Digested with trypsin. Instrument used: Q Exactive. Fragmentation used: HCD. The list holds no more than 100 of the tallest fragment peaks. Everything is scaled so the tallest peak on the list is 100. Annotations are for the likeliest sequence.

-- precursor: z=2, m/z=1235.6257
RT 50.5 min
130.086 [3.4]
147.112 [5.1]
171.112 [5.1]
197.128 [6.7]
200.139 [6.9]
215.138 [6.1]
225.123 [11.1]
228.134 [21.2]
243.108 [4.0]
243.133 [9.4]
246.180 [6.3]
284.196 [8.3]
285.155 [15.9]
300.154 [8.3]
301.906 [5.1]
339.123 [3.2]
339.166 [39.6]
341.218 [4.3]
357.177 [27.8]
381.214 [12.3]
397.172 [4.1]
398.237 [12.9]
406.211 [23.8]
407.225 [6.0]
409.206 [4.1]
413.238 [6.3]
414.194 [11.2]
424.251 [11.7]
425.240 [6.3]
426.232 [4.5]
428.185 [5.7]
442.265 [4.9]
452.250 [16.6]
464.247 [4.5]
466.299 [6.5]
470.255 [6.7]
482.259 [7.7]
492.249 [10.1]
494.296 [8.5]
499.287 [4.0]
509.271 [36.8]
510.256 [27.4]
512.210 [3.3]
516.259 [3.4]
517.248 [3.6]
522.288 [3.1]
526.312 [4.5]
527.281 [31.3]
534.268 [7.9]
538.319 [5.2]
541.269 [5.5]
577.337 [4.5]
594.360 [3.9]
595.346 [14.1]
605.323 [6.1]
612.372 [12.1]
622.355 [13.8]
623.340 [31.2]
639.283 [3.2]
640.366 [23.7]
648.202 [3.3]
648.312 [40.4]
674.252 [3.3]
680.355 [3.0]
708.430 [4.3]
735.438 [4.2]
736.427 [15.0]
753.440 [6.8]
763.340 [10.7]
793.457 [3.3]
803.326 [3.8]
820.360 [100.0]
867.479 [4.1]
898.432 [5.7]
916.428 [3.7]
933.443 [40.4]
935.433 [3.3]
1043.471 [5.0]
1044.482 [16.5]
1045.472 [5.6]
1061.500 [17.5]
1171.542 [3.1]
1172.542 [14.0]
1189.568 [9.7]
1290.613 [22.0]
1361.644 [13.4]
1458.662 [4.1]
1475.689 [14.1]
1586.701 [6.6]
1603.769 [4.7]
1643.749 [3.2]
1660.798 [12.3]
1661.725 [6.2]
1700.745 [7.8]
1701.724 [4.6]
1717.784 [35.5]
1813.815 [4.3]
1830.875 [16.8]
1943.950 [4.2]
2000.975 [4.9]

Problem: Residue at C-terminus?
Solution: The residue is lysine (K).

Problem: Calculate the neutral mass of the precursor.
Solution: 2469.237 Da, which is the difference m/z − 1.00728 multiplied by 2.

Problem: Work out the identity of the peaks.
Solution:
  147.11 y1
  246.18 y2
  406.21 y3
  534.27 y4
  648.31 y5
  763.34 y6
  820.36 y7
  933.44 y8
  1061.50 y9
  1189.57 y10
  1290.61 y11
  1361.64 y12
  1475.69 y13
  1717.78 y16
  1830.88 y17
  1943.95 y18
  2000.98 y19
  243.13 b2
  357.18 b3
  470.26 b4
  527.28 b5
  640.37 b6
  753.44 b7
  130.09 y1-NH3
  516.26 y4-H2O
  517.25 y4-NH3
  803.33 y7-NH3
  916.43 y8-NH3
  1044.48 y9-NH3
  1171.54 y10-H2O
  1172.54 y10-NH3
  1458.66 y13-NH3
  1586.70 y14-NH3
  1643.75 y15-NH3
  1700.75 y16-NH3
  225.12 b2-H2O
  339.17 b3-H2O
  452.25 b4-H2O
  509.27 b5-H2O
  510.26 b5-NH3
  622.36 b6-H2O
  623.34 b6-NH3
  735.44 b7-H2O
  736.43 b7-NH3
  215.14 a2
  442.27 a4
  499.29 a5
  612.37 a6
  171.11 internal-LG
  200.14 internal-LN-CO
  228.13 internal-LN
  243.11 internal-QN
  284.20 internal-LGI
  285.16 internal-NLG
  341.22 internal-LNL
  398.24 internal-LNLG
  414.19 internal-QIGD

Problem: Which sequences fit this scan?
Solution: ELNLGILGGQNATQQIGDNQC[Carbamidomethyl]VK (99%)

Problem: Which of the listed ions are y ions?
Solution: y1, y2, y3, y4, y5, y6, y7, y8, y9, y10, y11, y12, y13, y16, y17, y18 and y19.

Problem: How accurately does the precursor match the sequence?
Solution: Theory gives m/z 1235.6214; the error is then +3.5 ppm.

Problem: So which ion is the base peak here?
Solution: Ion y7 is the peak at m/z 820.360: the last 7 residues (GDNQCVK), charge 1+.

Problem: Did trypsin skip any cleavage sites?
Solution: None were missed.